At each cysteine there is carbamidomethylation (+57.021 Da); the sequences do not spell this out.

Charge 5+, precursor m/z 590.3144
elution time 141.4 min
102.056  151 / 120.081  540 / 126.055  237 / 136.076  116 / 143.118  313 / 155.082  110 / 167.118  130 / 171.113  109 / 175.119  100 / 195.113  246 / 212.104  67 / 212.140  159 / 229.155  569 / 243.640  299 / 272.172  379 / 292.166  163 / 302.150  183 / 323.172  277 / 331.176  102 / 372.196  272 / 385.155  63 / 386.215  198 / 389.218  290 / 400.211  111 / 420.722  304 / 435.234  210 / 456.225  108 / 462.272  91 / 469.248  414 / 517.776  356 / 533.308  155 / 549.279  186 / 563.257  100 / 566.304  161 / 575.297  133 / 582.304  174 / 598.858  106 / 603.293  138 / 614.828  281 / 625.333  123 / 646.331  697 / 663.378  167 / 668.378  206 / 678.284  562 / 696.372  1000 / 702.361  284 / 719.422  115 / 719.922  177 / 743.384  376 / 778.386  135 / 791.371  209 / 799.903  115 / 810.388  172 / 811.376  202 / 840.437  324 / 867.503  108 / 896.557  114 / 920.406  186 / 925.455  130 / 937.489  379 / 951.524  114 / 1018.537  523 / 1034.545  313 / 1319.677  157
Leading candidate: YPPGPLAPPQPFGPGFVPPPPPPPYGPGR
How sure: 0.98
Runners-up: none close
Chemical formula: C146H203N33O33
Calculated monoisotopic mass: 2946.5221 Da
Precursor error: +4.6 ppm
Intensity explained: 60%
Species: Homo sapiens
Ions assigned: 696.372 [b7+], 646.331 [y6+], 120.081 [immonium F], 1018.537 [b10+], 469.248 [y9++], 937.489 [y9+], 743.384 [y7+], 517.776 [y10++], 840.437 [y8+], 1034.545 [y10+], 420.722 [y8++], 389.218 [internal-PPPP], 614.828 [y12++], 323.172 [internal-PPQ], 372.196 [y7++], 195.113 [internal-PP], 668.378 [a7+], 386.215 [y4+], 549.279 [y5+], 302.150 [internal-PFG], 292.166 [internal-PPP], 566.304 [y11++], 1319.677 [b13+], 533.308 [internal-PPGPLA], 603.293 [internal-PFGPGF], 167.118 [internal-PP-CO], 625.333 [b6+], 136.076 [immonium Y], 155.082 [internal-PG], 456.225 [internal-PFGPG], 175.119 [y1+], 462.272 [internal-PPGPL], 212.104 [internal-GPG]

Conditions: Sampled organism(s): Homo sapiens. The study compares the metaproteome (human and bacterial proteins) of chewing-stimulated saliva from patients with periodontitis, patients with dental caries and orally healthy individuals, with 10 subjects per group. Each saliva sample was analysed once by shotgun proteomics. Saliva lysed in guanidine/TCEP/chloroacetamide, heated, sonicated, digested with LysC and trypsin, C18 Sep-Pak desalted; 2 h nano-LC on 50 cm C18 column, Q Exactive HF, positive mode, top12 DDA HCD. The sample: material: stimulated saliva; extract: LysC and trypsin digest; method: nano-LC C18 reversed phase, Q Exactive HF, top12 DDA HCD. MS2 fragmentation method: HCD.